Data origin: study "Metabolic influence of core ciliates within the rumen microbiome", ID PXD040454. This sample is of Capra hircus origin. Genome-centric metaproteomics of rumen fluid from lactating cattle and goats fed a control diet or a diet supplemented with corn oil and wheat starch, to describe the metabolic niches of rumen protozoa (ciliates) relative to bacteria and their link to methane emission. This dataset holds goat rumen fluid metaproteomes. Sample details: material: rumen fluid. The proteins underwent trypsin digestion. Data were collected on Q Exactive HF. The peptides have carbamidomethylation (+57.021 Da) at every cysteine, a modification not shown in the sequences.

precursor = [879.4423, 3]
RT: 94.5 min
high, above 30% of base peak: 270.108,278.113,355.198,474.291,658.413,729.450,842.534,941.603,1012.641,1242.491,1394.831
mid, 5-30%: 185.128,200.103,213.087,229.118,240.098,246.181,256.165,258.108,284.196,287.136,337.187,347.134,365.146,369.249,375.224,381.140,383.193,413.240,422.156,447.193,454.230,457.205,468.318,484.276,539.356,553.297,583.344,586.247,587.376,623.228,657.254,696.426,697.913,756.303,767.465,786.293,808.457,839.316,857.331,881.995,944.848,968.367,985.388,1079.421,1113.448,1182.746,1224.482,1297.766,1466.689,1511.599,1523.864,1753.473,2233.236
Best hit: YNSYEEAQQEPDGLAVLAALVEVK
P(correct): 99%
Mods: none
Chemical formula: C117H182N28O41
Monoisotopic mass: 2635.3017 Da
Precursor error: +1.3 ppm
Matched intensity: 84%
Bond coverage: 20 of 23
Stretches of unproven order: Y1-N2, Y4-E5, V23-K24
Assigned peaks: 185.128 -> int. LA | 200.103 -> int. AQ | 213.087 -> int. PD | 229.118 -> int. VE | 240.098 -> int. QE-H2O | 246.181 -> y2 | 256.165 -> int. LAA | 258.108 -> int. QE | 270.108 -> int. PDG | 278.113 -> b2 | 284.196 -> int. LAV | 347.134 -> b3-H2O | 365.146 -> b3 | 369.249 -> int. LAAL | 375.224 -> y3 | 383.193 -> int. PDGL | 413.240 -> int. ALVE | 422.156 -> int. YEE | 454.230 -> int. PDGLA | 457.205 -> int. EAQQ | 474.291 -> y4 | 553.297 -> int. PDGLAV | 587.376 -> y5 | 657.254 -> b5 | 658.413 -> y6 | 697.913 -> y14^2+ | 729.450 -> y7 | 786.293 -> b6 | 839.316 -> b7-H2O | 842.534 -> y8 | 857.331 -> b7 | 941.603 -> y9 | 968.367 -> b8-NH3 | 985.388 -> b8 | 1012.641 -> y10 | 1113.448 -> b9 | 1182.746 -> y12 | 1224.482 -> b10-H2O | 1242.491 -> b10 | 1297.766 -> y13 | 1394.831 -> y14 | 1511.599 -> b13 | 1523.864 -> y15